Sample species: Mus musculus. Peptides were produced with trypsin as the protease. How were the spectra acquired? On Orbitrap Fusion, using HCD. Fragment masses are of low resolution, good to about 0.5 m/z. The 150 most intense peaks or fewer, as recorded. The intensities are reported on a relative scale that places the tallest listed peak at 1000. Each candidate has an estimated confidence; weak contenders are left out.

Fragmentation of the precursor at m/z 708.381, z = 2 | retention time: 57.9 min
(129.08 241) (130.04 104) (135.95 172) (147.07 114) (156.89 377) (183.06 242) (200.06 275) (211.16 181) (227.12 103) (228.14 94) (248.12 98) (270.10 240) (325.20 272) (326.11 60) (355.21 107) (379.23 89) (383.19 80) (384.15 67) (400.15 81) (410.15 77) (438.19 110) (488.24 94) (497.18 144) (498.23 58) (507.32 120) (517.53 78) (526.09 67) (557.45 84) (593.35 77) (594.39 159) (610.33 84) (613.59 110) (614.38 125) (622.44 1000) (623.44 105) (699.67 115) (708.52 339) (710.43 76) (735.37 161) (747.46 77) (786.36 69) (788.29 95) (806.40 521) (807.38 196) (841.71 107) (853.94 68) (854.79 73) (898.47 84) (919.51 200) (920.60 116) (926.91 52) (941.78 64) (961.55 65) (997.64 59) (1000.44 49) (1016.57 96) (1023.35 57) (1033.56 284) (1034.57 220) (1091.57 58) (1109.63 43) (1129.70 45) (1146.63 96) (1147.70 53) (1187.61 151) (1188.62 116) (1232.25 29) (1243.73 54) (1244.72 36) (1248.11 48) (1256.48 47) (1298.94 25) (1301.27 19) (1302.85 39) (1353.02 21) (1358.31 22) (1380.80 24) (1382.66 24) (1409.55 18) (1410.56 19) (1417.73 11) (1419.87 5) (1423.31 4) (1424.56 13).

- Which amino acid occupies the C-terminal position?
  K (lysine).

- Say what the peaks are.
  147.07 [y1]; 248.12 [y2]; 379.23 [y3]; 507.32 [y4]; 735.37 [y6]; 806.40 [y7]; 919.51 [y8]; 1033.56 [y9]; 1146.63 [y10]; 1243.73 [y11]; 270.10 [b3]; 383.19 [b4]; 497.18 [b5]; 610.33 [b6]; 129.08 [y1-H2O]; 1016.57 [y9-NH3]; 1129.70 [y10-NH3]; 593.35 [b6-NH3]; 355.21 [a4]; 622.44 [y5 or y11^2]; 699.67 [parent-H2O^2]; 498.23 [b5 13C]; 807.38 [y7 13C]; 920.60 [y8 13C]; 1034.57 [y9 13C]; 1147.70 [y10 13C]; 1244.72 [y11 13C]

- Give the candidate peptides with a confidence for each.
  GDPLNIAIDKMTK, almost certain, 99%

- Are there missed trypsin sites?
  Missed cleavages: 1; C-terminal to K10.

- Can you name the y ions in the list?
  y1, y2, y3, y4, y6, y7, y8, y9, y10 and y11.